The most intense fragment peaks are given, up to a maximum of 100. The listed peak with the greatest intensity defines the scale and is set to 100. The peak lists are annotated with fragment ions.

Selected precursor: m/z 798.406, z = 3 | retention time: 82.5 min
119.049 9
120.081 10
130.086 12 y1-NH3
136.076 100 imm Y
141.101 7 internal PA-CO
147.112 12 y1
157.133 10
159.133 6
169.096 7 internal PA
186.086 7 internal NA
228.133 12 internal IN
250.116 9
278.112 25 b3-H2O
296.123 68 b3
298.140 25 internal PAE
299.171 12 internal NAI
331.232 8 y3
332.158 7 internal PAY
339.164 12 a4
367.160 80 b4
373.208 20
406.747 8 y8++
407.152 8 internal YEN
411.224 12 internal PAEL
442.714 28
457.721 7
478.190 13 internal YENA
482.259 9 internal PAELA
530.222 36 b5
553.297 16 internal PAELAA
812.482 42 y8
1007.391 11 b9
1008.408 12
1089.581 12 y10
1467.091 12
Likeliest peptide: (-17.03)-QSPAYYENAIAINYPAELAAIK
ID confidence: 90%
PTMs: cyclisation to pyroglutamate on the N-terminus
Elemental formula: C111H165N25O34
Intensity explained: 82%
Backbone bonds with an ion: 8 of 21
Protein: Peptidase S9 prolyl oligopeptidase catalytic domain-containing protein (HMPREF9195_01366, A0AA87NQJ8)
Position in protein: 200-221
Measured neutral mass: 2392.196 Da
Residues the ladder does not order: Q1-P3, Y6-A9, I10-I12, N13-Y14, P15-A19, A20-I21

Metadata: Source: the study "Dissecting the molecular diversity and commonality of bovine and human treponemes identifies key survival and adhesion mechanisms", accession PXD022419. enzyme=trypsin. Spectrometer: Q Exactive.